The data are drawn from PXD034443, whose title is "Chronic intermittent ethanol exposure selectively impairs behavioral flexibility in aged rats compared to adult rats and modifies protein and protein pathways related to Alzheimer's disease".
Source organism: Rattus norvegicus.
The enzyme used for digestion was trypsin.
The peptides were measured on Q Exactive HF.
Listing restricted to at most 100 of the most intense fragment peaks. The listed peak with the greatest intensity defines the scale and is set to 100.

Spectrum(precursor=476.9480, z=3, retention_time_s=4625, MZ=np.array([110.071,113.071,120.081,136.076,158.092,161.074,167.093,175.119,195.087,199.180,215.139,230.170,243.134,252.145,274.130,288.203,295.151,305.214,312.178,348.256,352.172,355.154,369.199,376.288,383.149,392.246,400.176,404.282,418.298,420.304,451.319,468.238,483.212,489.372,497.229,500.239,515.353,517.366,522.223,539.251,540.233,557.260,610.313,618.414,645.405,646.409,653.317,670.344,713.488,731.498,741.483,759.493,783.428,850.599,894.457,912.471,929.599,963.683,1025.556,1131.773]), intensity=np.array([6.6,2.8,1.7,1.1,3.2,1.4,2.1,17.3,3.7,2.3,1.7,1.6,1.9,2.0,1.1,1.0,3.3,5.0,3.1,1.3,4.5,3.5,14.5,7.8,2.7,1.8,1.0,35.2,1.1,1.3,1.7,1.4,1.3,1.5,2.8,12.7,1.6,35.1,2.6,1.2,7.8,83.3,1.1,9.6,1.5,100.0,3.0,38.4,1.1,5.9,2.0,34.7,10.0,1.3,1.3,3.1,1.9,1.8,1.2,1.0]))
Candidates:
  [TMTpro]-VLELLGMGHR - almost certain
Precursor error: -1.5 ppm | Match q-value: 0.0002 | Protein: RAB GTPase activating protein 1-like (Rabgap1l, A0A8I6GAC9) | Organism: Rattus norvegicus
Peaks accounted for:
175.119,y1
312.178,y2
369.199,y3
500.239,y4
557.260,y5
670.344,y6
783.428,y7
912.471,y8
1025.556,y9
404.282,b1
517.366,b2
646.409,b3
759.493,b4
929.599,b6
158.092,y1-NH3
295.151,y2-NH3
352.172,y3-NH3
483.212,y4-NH3
540.233,y5-NH3
653.317,y6-NH3
894.457,y8-H2O
741.483,b4-H2O
376.288,a1
489.372,a2
618.414,a3
731.498,a4
167.093,internal GH-CO
195.087,internal GH
215.139,internal LE-CO
243.134,internal LE
383.149,internal GMGH
110.071,imm. H
305.214,intact tag